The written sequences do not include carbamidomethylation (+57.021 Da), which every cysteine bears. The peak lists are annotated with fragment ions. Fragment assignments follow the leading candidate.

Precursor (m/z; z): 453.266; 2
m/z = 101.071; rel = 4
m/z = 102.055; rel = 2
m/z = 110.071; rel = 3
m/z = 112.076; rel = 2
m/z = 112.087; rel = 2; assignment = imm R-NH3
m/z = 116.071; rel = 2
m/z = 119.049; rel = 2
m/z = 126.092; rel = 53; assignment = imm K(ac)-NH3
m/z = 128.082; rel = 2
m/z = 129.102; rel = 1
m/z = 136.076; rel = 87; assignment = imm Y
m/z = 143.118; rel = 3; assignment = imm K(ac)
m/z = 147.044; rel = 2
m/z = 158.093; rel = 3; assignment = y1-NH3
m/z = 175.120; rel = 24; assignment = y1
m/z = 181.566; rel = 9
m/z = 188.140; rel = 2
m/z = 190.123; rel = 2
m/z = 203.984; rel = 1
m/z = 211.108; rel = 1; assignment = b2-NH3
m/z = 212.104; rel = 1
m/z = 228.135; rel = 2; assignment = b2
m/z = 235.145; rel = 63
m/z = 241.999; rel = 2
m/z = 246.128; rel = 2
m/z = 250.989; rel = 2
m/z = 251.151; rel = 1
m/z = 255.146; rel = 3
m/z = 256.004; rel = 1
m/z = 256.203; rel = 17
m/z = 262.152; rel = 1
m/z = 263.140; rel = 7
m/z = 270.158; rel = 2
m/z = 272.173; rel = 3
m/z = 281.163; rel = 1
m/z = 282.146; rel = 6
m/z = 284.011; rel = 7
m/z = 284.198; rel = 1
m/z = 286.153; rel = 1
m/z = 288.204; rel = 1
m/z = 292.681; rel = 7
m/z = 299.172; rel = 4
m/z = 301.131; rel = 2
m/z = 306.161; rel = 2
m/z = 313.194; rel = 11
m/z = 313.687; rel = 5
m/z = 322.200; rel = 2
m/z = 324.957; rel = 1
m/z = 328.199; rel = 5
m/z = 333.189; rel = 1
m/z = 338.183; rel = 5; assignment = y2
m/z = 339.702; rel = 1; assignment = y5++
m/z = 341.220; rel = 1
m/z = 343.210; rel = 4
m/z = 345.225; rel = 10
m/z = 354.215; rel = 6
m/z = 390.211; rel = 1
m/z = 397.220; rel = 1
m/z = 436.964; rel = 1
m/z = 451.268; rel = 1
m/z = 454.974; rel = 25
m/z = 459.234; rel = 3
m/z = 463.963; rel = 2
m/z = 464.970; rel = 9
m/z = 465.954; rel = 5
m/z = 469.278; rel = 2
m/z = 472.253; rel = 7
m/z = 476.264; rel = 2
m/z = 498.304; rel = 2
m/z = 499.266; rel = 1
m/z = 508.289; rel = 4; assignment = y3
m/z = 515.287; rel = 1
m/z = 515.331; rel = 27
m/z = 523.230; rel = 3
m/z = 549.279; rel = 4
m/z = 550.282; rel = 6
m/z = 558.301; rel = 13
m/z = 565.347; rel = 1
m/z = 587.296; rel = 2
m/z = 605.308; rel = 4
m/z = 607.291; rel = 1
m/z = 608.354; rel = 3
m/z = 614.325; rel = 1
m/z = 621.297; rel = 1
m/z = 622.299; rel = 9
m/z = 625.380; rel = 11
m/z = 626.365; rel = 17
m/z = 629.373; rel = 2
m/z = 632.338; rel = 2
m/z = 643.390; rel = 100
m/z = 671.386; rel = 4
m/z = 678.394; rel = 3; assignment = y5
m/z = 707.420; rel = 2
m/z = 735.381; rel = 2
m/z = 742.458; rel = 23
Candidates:
#1 LNGLK(+42.01)YR (confidence 0.90)
Mods: acetylation on K5 | Theoretical neutral mass: 904.5131 Da | From protein: Uncharacterized protein YML020W (YML020W, Q03722) | Taxon: Saccharomyces cerevisiae

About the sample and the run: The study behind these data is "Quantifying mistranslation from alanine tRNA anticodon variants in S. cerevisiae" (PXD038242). This sample is of Saccharomyces cerevisiae origin. Enzyme: trypsin. MS/MS on Orbitrap Eclipse, fragmentation by HCD.